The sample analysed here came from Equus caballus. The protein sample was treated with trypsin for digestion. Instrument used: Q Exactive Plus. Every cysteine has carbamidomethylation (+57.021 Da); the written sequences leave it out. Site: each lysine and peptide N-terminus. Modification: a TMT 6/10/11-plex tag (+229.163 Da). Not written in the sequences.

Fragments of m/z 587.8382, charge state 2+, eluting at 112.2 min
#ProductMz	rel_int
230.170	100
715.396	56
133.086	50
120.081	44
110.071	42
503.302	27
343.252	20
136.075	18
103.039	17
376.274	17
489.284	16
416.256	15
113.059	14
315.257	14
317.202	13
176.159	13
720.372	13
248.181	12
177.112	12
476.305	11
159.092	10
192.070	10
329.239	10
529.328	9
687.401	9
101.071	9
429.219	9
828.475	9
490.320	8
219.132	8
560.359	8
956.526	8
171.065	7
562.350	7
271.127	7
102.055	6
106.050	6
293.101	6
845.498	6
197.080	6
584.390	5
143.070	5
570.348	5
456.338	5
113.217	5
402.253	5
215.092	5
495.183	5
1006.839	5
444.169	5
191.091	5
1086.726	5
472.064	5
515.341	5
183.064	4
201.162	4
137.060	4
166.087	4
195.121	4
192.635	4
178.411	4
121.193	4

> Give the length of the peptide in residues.
A total of 8 residues.

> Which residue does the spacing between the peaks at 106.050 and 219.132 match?
A difference of 113.082 is observed; it matches leucine or isoleucine (L/I), residue mass 113.084.

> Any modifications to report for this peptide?
Negative.

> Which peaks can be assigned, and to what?
101.071 = Imm-Q, 102.055 = Imm-E, 106.050 = y1, 159.092 = Imm-W, 219.132 = y2, 230.170 = intact tag, 416.256 = b1, 529.328 = b2, 687.401 = a4, 715.396 = b4, 828.475 = b5, 956.526 = b6

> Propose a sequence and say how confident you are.
1. WLGELQLS (secure, 99%)

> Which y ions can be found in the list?
y1 and y2.

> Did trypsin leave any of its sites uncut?
Zero.